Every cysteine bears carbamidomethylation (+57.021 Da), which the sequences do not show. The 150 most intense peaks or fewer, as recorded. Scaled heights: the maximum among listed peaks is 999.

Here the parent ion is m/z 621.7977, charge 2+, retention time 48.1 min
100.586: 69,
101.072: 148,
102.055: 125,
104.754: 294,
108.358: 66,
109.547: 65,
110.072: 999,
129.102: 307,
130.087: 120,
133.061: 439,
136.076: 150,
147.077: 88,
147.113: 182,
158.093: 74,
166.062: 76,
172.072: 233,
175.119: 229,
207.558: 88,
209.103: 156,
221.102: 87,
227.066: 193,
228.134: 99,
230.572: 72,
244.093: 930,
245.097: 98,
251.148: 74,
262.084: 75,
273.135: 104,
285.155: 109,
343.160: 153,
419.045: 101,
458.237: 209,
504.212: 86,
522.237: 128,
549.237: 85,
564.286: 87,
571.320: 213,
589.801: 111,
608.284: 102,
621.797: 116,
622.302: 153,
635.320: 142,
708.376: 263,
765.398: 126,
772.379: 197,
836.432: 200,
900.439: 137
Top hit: DQVQHLEM[Oxidation]AR
Conf.: confident
Modifications: oxidation on M8
Formula: C50H83N17O18S
Monoisotopic mass: 1241.5823 Da
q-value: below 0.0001
Protein: Tryptophan--tRNA ligase (trpS, Q7WGI7)
Protein positions: 157-166
Taxon: Bordetella bronchiseptica
Observed mass: 1241.581 Da
Order not shown by the fragments: E7-A9
Fragment ions: y1 175.119, y4 522.237, y5 635.320, y6 772.379, y7 900.439, y9 2+ 564.286, b2 244.093, b3 343.160, b5 608.284, y1-NH3 158.093, y4-CH4SO 458.237, y5-CH4SO 571.320, y6-CH4SO 708.376, b2-NH3 227.066, parent-CH4SO 2+ 589.801, parent 2+ 621.797, int QV 228.134, imm Q 101.072, imm E 102.055, imm H 110.072, b2 isotope 245.097, parent 2+ isotope 622.302

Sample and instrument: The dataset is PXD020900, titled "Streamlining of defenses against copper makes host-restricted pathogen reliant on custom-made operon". Organism of origin: Bordetella bronchiseptica. Sample conditions: material: cells; medium: Stainer-Scholte medium. The sample was digested using trypsin. The measurements were made on Q Exactive.